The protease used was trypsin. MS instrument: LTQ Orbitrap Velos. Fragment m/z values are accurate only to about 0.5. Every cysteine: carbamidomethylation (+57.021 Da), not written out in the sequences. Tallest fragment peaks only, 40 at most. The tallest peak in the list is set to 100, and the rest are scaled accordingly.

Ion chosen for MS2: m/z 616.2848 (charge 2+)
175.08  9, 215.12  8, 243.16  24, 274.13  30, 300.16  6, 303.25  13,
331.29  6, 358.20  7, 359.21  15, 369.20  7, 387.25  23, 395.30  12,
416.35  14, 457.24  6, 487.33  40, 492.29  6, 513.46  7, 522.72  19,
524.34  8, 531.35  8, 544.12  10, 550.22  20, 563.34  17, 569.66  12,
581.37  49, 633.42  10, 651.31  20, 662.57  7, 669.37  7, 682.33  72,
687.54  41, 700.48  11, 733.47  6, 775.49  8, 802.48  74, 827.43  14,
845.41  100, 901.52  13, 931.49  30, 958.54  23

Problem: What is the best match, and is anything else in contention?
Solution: {"SGEIYTGEGYR": 0.99}

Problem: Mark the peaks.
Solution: 845.41 (y7) | 682.33 (y6) | 581.37 (y5) | 274.13 (b3) | 387.25 (b4) | 958.54 (y8) | 651.31 (b6) | 550.22 (b5) | 563.34 (y5-H2O) | 359.21 (a4) | 827.43 (y7-H2O) | 395.30 (y3) | 175.08 (y1) | 524.34 (y4) | 369.20 (b4-H2O)

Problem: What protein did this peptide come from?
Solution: phosphoglycerate mutase (2,3-diphosphoglycerate-independent) (CGC20_18760, A0A3Q8IWN1), residues 101 to 111 (not unique: other genes encoding it, 1).

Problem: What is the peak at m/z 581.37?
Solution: Peak m/z 581.37 -> y5: the last 5 residues (GEGYR), charge 1+.

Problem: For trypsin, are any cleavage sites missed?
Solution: None.

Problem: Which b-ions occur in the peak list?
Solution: b3, b4, b5 and b6.